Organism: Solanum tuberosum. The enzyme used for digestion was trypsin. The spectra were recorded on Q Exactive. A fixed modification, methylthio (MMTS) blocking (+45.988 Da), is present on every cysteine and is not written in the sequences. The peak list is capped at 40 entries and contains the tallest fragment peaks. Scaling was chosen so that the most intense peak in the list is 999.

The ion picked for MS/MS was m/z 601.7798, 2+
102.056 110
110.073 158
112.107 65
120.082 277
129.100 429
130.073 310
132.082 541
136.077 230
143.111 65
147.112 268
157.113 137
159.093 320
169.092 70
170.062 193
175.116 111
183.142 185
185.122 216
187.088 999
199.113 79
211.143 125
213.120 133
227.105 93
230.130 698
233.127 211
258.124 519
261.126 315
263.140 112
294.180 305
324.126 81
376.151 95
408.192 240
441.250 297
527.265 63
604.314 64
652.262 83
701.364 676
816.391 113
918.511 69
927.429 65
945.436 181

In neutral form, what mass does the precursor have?
1201.545 Da. Working: subtract the proton mass 1.00728 from the m/z, then multiply by 2.

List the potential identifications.
AWEDPYFFK
ID confidence: very high, 99%

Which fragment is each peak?
102.056 [immonium E], 120.082 [immonium F], 136.077 [immonium Y], 147.112 [y1+], 159.093 [immonium W], 230.130 [a2+], 233.127 [int(PY-CO)], 258.124 [b2+], 261.126 [int(PY)], 294.180 [y2+], 376.151 [int(DPY)], 408.192 [int(PYF)], 441.250 [y3+], 604.314 [y4+], 701.364 [y5+], 816.391 [y6+], 927.429 [y7-H2O+], 945.436 [y7+]